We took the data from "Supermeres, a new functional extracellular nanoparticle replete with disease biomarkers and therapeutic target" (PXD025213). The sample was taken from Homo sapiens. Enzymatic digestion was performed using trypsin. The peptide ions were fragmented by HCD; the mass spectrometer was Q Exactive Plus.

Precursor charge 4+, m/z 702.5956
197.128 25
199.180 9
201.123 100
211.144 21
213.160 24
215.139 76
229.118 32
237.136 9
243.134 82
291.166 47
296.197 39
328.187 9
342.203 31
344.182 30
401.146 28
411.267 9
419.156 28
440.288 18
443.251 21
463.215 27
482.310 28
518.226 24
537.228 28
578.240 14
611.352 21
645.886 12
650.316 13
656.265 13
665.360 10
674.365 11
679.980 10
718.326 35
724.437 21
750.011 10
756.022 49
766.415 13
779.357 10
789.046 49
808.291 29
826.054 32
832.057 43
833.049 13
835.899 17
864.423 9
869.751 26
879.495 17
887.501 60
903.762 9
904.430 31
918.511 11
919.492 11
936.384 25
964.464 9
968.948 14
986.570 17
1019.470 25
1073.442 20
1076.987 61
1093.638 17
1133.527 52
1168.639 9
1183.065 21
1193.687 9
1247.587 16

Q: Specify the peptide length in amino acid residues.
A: 25 residues in total.

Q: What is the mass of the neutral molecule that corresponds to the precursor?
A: That works out to 2806.353 Da: (m/z − 1.00728) × 4.

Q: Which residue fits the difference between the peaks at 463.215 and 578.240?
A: Between the peaks lies a gap of 115.025, matching aspartate (D), for which the residue mass is 115.027.

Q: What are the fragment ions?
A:
| m/z | ion |
|---|---|
| 291.166 | y3 |
| 463.215 | y5 |
| 578.240 | y6 |
| 808.291 | y8 |
| 936.384 | y9 |
| 1073.442 | y10 |
| 537.228 | y10 2+ |
| 650.316 | y12 2+ |
| 779.357 | y14 2+ |
| 835.899 | y15 2+ |
| 904.430 | y16 2+ |
| 968.948 | y17 2+ |
| 1019.470 | y18 2+ |
| 679.980 | y18 3+ |
| 1076.987 | y19 2+ |
| 718.326 | y19 3+ |
| 1133.527 | y20 2+ |
| 756.022 | y20 3+ |
| 1183.065 | y21 2+ |
| 789.046 | y21 3+ |
| 1247.587 | y22 2+ |
| 832.057 | y22 3+ |
| 869.751 | y23 3+ |
| 201.123 | b2 |
| 443.251 | b4 |
| 296.197 | b3-H2O |
| 197.128 | int TL-H2O |
| 213.160 | int VI |
| 215.139 | int TL |
| 229.118 | int EV |
| 243.134 | int LE |
| 328.187 | int VID |
| 342.203 | int LEV |
| 344.182 | int TLE |

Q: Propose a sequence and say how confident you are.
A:
#1 VTLEVIDTEHLEELLHKDDDGDGSK (confidence 0.99)

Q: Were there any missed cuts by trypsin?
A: n = 1; after K17.

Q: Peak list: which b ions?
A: b2 and b4.

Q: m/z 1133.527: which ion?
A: You are looking at y20 2+ at m/z 1133.527, which corresponds to the last 20 residues (IDTEHLEELLHKDDDGDGSK), charge 2+.